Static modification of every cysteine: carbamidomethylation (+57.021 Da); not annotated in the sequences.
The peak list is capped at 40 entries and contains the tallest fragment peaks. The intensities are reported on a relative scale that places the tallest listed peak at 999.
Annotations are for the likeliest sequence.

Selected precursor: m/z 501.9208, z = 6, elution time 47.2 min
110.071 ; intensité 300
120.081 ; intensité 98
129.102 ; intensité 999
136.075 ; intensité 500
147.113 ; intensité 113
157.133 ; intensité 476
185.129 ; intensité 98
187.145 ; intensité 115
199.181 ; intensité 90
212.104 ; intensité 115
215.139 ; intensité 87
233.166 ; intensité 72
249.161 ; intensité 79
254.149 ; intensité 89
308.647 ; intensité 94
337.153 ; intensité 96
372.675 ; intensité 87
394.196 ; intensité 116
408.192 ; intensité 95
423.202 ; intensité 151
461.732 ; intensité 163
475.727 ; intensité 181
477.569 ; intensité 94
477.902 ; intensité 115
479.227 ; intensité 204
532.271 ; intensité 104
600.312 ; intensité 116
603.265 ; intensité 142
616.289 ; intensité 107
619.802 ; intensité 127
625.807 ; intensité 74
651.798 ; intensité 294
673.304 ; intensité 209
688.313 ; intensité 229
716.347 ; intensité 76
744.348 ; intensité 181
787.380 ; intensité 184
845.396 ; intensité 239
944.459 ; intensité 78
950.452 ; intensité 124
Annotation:
110.07: imm H
129.10: y1-H2O
136.08: imm Y
147.11: y1
157.13: a2
185.13: b2
187.15: TL-CO internal
212.10: PN internal
215.14: TL internal
308.65: y5++
337.15: y6++
372.68: y7++
394.20: b7++
408.19: y3
423.20: y8++
475.73: b8++
477.57: y13+++
477.90: y13+++ 13C
479.23: y4
532.27: b9++
603.27: y11++
616.29: y5
619.80: y12-CH4SO++
651.80: y12++
673.30: y6
688.31: b6
744.35: y7
787.38: b7
845.40: y8
944.46: y9
950.45: b8
Assignment: ALNDHHVYLEGTLLKPNM(+15.99)VTAGHACTK
ID confidence: 99%
Mods: oxidation on M18; Explained intensity: 88%; Source protein: Fructose-bisphosphate aldolase B (ALDOB, P05062); Stretches of unproven order: A1-L2, N3-H6, E10-L14, N17-M18, C25-T26

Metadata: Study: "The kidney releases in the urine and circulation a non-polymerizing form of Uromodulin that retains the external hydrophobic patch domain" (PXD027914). The material is from Homo sapiens. Proteins were subjected to digestion with trypsin. The method of fragmentation was HCD.